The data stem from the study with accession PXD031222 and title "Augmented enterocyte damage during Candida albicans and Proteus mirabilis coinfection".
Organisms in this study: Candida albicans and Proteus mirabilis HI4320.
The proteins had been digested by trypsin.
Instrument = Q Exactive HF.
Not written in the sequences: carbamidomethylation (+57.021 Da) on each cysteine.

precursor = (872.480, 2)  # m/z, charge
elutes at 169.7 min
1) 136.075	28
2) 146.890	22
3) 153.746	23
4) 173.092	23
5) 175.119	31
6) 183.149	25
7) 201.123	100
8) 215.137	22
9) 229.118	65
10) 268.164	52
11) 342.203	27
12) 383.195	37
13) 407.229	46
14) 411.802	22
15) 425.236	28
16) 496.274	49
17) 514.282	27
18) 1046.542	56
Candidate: DILTAIAPILNDSPYK (90%)
Modified residues: none; Formula: C80H130N18O25; Bond coverage: 5 of 15; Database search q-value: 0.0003; Measured neutral mass: 1742.945 Da; Order not shown by the fragments: D1-I2, T4-A5, I6-A7, P8-S13, P14-K16
Peak labels: immonium Y 136.075; internal TA 173.092; a2 201.123; internal LT 215.137; b2 229.118; b3 342.203; y3 407.229; b4-18 425.236; b5-18 496.274; b5 514.282; y9 1046.542